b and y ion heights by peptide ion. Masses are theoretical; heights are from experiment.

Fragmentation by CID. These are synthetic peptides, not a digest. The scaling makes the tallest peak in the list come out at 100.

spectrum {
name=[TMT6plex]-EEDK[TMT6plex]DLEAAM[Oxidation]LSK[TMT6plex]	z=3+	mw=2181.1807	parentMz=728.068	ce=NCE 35
ProductMz I         assignment
-----------------------------
359.213   3.0       b1
362.217   1.0       y4(2+)
376.276   8.0       y1
463.308   23.0      y2
480.774   3.0       b4(2+)
488.255   4.0       b2
538.287   100.0     b5(2+)
576.392   20.0      y3
594.829   14.0      b6(2+)
603.282   28.0      b3
659.351   77.0      b7(2+)
694.869   38.0      b8(2+)
730.388   7.0       b9(2+)
790.460   31.0      y10(2+)
794.464   9.0       y5
803.905   19.0      b10(2+)
847.974   4.0       y11(2+)
860.447   22.0      b11(2+)
865.501   11.0      y6
903.963   9.0       b12(2+)
912.495   7.0       y12(2+)
994.544   4.0       y7
1075.567  2.0       b5
1107.628  15.0      y8
1317.694  2.0       b7
1459.768  1.0       b9
}

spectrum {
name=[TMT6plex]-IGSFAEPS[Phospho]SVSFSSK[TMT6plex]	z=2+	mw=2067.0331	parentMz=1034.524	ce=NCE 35
ProductMz I         assignment
-----------------------------
343.254   5.0       b1
376.276   12.0      y1
400.276   2.0       b2
463.308   4.0       y2
487.308   6.0       b3
550.340   7.0       y3
569.273   1.0       y8(2+)
617.800   2.0       y9(2+)
634.376   9.0       b4
697.408   6.0       y4
705.413   18.0      b5
784.440   18.0      y5
791.374   1.0       y12(2+)
834.456   100.0     b6
863.400   3.0       y14(2+)
883.509   5.0       y6
931.509   9.0       b7
970.541   41.0      y7
1098.507  5.0       b8
1137.539  35.0      y8
1234.592  28.0      y9
1284.607  3.0       b10
1363.634  2.0       y10
1434.672  4.0       y11
1581.740  2.0       y12
1692.772  2.0       b14
1725.793  3.0       y14
}

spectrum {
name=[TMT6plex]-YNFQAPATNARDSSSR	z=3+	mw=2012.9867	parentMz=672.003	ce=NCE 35
ProductMz I         assignment
-----------------------------
262.151   2.4       y2
276.125   2.4       y5(2+)
349.183   2.4       y3
354.175   1.2       y6(2+)
389.694   5.9       y7(2+)
393.234   16.5      b1
436.215   78.8      y4
446.715   2.4       y8(2+)
497.239   3.5       y9(2+)
507.276   47.1      b2
551.242   18.8      y5
581.284   11.8      y11(2+)
616.803   9.4       y12(2+)
654.345   24.7      b3
680.832   4.7       y13(2+)
732.383   8.2       b11(2+)
754.366   49.4      y14(2+)
778.380   1.2       y7
782.403   49.4      b4
789.897   100.0     b12(2+)
811.388   28.2      y15(2+)
833.413   5.9       b13(2+)
853.441   63.5      b5
876.929   9.4       b14(2+)
892.423   2.4       y8
920.445   44.7      b15(2+)
993.471   1.2       y9
1021.530  4.7       b7
1122.578  2.4       b8
1161.561  2.4       y11
1236.621  1.2       b9
}

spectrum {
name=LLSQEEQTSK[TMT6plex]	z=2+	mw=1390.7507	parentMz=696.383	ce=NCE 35
ProductMz I         assignment
-----------------------------
376.276   50.0      y1
463.308   100.0     y2
564.355   87.5      y3
571.309   25.0      b5
583.299   62.5      y8(2+)
821.457   62.5      y5
828.410   25.0      b7
929.457   12.5      b8
950.499   37.5      y6
1165.590  12.5      y8
}

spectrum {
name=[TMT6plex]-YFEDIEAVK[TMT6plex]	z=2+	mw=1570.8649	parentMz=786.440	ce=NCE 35
ProductMz I         assignment
-----------------------------
376.276   81.0      y1
393.234   58.0      b1
394.758   2.0       y5(2+)
475.344   41.0      y2
540.302   40.0      b2
546.381   98.0      y3
669.345   100.0     b3
675.424   66.0      y4
788.508   9.0       y5
897.456   52.0      b5
903.535   64.0      y6
1026.498  100.0     b6
1032.578  45.0      y7
1097.535  79.0      b7
1179.646  79.0      y8
1196.604  76.0      b8
}

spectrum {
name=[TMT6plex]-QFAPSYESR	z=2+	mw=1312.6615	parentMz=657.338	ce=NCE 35
ProductMz I         assignment
-----------------------------
262.151   62.0      y2
358.229   40.0      b1
391.194   2.0       y3
505.297   45.0      b2
554.257   3.0       y4
576.334   92.0      b3
641.289   5.0       y5
673.387   2.0       b4
738.342   54.0      y6
760.419   19.0      b5
809.379   35.0      y7
923.482   19.0      b6
956.447   68.0      y8
1052.525  100.0     b7
1139.557  15.0      b8
}

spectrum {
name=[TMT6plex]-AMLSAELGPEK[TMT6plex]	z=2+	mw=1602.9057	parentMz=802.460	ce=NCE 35
ProductMz I         assignment
-----------------------------
301.207   22.0      b1
376.276   31.0      y1
432.248   42.0      b2
505.318   3.0       y2
545.332   37.0      b3
602.371   49.0      y3
632.364   33.0      b4
659.393   100.0     y4
703.401   26.0      b5
772.477   58.0      y5
832.444   85.0      b6
901.519   24.0      y6
945.528   63.0      b7
972.556   28.0      y7
1002.549  41.0      b8
1059.588  51.0      y8
1172.672  24.0      y9
1228.645  16.0      b10
1303.713  17.0      y10
}

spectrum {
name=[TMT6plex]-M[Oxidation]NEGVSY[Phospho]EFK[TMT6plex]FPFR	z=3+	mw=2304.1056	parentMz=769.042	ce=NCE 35
ProductMz I         assignment
-----------------------------
322.187   4.0       y2
377.206   19.0      b1
419.240   41.0      y3
462.287   18.0      y5(2+)
491.249   11.0      b2
535.821   58.0      y6(2+)
566.309   40.0      y4
600.342   7.0       y7(2+)
620.291   23.0      b3
677.313   18.0      b4
721.857   100.0     y8(2+)
776.381   10.0      b5
814.907   10.0      y10(2+)
843.418   72.0      y11(2+)
863.413   14.0      b6
870.409   53.0      b10(2+)
907.939   6.0       y12(2+)
923.566   8.0       y5
943.944   28.0      b11(2+)
964.961   20.0      y13(2+)
992.470   12.0      b12(2+)
1066.004  28.0      b13(2+)
1070.635  5.0       y6
1106.443  3.0       b7
1199.677  3.0       y7
1235.485  10.0      b8
1382.554  12.0      b9
1529.739  2.0       y9
}